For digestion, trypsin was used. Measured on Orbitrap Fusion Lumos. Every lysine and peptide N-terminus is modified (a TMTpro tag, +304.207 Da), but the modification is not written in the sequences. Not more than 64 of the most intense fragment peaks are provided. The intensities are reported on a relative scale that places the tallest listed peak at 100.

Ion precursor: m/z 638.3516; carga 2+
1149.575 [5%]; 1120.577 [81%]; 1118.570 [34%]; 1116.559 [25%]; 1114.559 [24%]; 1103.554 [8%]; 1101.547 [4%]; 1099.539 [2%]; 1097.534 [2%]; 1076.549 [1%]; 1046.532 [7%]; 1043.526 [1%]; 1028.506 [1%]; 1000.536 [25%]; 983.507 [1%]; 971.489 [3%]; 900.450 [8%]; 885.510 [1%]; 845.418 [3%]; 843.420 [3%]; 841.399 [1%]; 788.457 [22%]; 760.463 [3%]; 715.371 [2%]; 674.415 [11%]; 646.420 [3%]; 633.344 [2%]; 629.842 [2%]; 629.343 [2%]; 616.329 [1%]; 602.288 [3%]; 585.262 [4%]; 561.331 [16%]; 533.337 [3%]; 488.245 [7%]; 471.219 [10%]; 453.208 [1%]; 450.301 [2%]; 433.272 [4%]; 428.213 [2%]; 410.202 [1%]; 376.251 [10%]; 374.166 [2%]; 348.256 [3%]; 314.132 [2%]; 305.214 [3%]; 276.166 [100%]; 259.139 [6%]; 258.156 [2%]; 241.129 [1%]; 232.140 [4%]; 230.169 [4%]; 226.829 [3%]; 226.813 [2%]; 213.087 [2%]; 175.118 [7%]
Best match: AGQLNPDTR
ID confidence: 0.50
Alternatives: AGQINPDTR 0.50
These differ only by I and L, which have the same mass.
Peak assignments, taking the likeliest candidate:
1149.575 [5%] ?; 1120.577 [81%] ?; 1118.570 [34%] ?; 1116.559 [25%] ?; 1114.559 [24%] ?; 1103.554 [8%] ?; 1101.547 [4%] ?; 1099.539 [2%] ?; 1097.534 [2%] ?; 1076.549 [1%] ?; 1046.532 [7%] ?; 1043.526 [1%] ?; 1028.506 [1%] ?; 1000.536 [25%] b7; 983.507 [1%] b7-17; 971.489 [3%] ?; 900.450 [8%] y8; 885.510 [1%] b6; 845.418 [3%] ?; 843.420 [3%] ?; 841.399 [1%] ?; 788.457 [22%] b5; 760.463 [3%] a5; 715.371 [2%] y6; 674.415 [11%] b4; 646.420 [3%] a4; 633.344 [2%] ?; 629.842 [2%] precursor-17^2; 629.343 [2%] precursor-18^2; 616.329 [1%] ?; 602.288 [3%] y5; 585.262 [4%] y5-17; 561.331 [16%] b3; 533.337 [3%] a3; 488.245 [7%] y4; 471.219 [10%] y4-17; 453.208 [1%] ?; 450.301 [2%] ?; 433.272 [4%] b2; 428.213 [2%] ?; 410.202 [1%] ?; 376.251 [10%] b1; 374.166 [2%] y3-17; 348.256 [3%] a1; 314.132 [2%] int PDT; 305.214 [3%] tag ion; 276.166 [100%] y2; 259.139 [6%] y2-17; 258.156 [2%] y2-18; 241.129 [1%] ?; 232.140 [4%] ?; 230.169 [4%] ?; 226.829 [3%] ?; 226.813 [2%] ?; 213.087 [2%] int PD; 175.118 [7%] y1